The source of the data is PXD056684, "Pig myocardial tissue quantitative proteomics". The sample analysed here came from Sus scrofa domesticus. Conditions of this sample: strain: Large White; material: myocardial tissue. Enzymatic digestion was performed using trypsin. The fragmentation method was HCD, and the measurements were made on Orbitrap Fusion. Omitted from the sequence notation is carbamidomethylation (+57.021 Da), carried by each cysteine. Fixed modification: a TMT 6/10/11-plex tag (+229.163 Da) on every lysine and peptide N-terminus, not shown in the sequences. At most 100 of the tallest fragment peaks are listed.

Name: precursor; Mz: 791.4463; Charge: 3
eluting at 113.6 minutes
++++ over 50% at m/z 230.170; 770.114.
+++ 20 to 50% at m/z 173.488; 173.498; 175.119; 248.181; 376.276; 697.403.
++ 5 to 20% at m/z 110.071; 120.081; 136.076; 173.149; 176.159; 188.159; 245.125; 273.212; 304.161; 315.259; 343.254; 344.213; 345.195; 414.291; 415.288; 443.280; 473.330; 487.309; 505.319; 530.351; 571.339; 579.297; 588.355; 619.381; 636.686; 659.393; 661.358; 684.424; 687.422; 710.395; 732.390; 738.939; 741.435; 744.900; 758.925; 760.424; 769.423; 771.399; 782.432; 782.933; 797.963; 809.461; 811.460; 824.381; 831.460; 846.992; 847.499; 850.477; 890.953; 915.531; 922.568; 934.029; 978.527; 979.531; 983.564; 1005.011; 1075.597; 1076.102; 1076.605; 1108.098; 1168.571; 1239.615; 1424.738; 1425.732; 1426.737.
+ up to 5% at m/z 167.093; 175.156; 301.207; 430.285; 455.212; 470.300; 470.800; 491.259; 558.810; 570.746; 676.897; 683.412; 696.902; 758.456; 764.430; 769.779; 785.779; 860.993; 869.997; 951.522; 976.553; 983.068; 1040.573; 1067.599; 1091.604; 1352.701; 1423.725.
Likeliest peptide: NVQIVRPLEDVEVM[Oxidation]EK (confident, 99%)
Modified residues: oxidation on M14 | Formula: C98[13C]8H180N24[15N]2O32S | Theoretical neutral mass: 2371.3187 Da | Bond coverage: 10 of 15 | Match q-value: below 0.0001 | Residues whose order the peaks leave open: V5-R6, P7-D10, V11-E12
Annotation: 230.170 -> intact tag, 344.213 -> b1, 376.276 -> y1, 415.288 -> a2, 443.280 -> b2, 470.300 -> b6^2+, 470.800 -> b6^2+ iso1, 487.309 -> y2-H2O, 505.319 -> y2, 571.339 -> b3, 588.355 -> y3-CH4SO, 684.424 -> b4, 687.422 -> y4-CH4SO, 697.403 -> b10^2+, 770.114 -> parent-CH4SO^3+, 811.460 -> b12^2+, 860.993 -> b13^2+, 915.531 -> y6-CH4SO, 922.568 -> b6-NH3, 979.531 -> y6
Another precursor seems to contribute: LAGCTVFITGASR, 2+, precursor 791.43. Ions: 175.119 -> y1, 414.291 -> b2, 491.259 -> y5, 732.390 -> b5, 831.460 -> b6, 850.477 -> y8, 951.522 -> y9, 978.527 -> b7, 1091.604 -> b8, 1168.571 -> y11, 1239.615 -> y12